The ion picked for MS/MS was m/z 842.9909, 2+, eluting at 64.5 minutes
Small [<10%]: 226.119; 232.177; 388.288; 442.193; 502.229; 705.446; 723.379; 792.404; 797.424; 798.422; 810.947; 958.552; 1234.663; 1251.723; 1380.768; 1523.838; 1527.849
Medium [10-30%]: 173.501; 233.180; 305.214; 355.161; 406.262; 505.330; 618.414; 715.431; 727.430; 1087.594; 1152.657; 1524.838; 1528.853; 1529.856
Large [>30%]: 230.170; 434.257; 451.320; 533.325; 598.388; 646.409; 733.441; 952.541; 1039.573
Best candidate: (+304.21)-EVLSPQEFK(+304.21) 0.99
Calculated monoisotopic mass: 1683.9693 Da
Precursor error: -1.2 ppm
Share of listed intensity explained: 80%
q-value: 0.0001
Observed mass: 1683.967 Da
Order not fixed by the main ion series: P5-Q6
Peak annotations: y1 = 451.320 | y2 = 598.388 | y3 = 727.430 | y5 = 952.541 | y6 = 1039.573 | y7 = 1152.657 | y8 = 1251.723 | b1 = 434.257 | b2 = 533.325 | b3 = 646.409 | b4 = 733.441 | b6 = 958.552 | b7 = 1087.594 | b8 = 1234.663 | b4-H2O = 715.431 | a1 = 406.262 | a2 = 505.330 | a3 = 618.414 | a4 = 705.446 | int. PQ = 226.119 | int. PQE = 355.161 | int. SPQE = 442.193 | int. PQEF = 502.229 | whole tag = 305.214

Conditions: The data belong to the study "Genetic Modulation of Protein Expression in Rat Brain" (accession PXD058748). Sample species: Rattus norvegicus. Protease: trypsin. Instrument = Orbitrap Fusion; fragmentation = HCD.